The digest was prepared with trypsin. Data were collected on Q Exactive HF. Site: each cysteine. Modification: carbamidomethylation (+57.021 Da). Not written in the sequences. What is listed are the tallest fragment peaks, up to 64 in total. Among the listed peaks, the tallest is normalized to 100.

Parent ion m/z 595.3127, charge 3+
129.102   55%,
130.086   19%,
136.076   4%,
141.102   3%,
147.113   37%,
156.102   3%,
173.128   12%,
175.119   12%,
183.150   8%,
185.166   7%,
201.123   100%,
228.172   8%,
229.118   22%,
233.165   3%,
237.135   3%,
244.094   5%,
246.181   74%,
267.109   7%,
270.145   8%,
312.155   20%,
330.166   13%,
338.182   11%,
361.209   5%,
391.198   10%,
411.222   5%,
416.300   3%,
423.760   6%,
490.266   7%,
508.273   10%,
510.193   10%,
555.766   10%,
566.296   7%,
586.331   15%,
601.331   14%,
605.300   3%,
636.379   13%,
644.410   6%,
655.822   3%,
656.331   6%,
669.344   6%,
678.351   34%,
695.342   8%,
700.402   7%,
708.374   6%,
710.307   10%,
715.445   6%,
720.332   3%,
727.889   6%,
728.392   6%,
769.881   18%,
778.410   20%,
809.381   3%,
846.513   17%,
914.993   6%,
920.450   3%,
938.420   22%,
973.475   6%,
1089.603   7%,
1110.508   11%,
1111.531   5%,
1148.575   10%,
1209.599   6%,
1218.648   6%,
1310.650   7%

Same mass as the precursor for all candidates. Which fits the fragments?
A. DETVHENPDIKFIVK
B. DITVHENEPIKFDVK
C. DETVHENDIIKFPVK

It's B: DITVHENEPIKFDVK.

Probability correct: 99%
Fragment assignments:
| m/z | ion |
|---|---|
| 129.102 | y1-H2O |
| 130.086 | y1-NH3 |
| 147.113 | y1 |
| 201.123 | a2 |
| 228.172 | y2-H2O |
| 229.118 | b2 |
| 237.135 | int VH |
| 244.094 | int EN |
| 246.181 | y2 |
| 267.109 | int HE |
| 312.155 | b3-H2O |
| 330.166 | b3 |
| 338.182 | int TVH |
| 361.209 | y3 |
| 391.198 | int KFD |
| 411.222 | b4-H2O |
| 423.760 | y7(2+) |
| 490.266 | y4-H2O |
| 508.273 | y4 |
| 510.193 | int HENE |
| 566.296 | b5 |
| 636.379 | y5 |
| 669.344 | y11-H2O(2+) |
| 678.351 | y11(2+) |
| 695.342 | b6 |
| 700.402 | int PIKFDV |
| 727.889 | y12(2+) |
| 728.392 | y12(2+)+i |
| 769.881 | b13(2+) |
| 778.410 | y13(2+) |
| 809.381 | b7 |
| 846.513 | y7 |
| 938.420 | b8 |
| 1089.603 | y9 |
| 1148.575 | b10 |
| 1218.648 | y10 |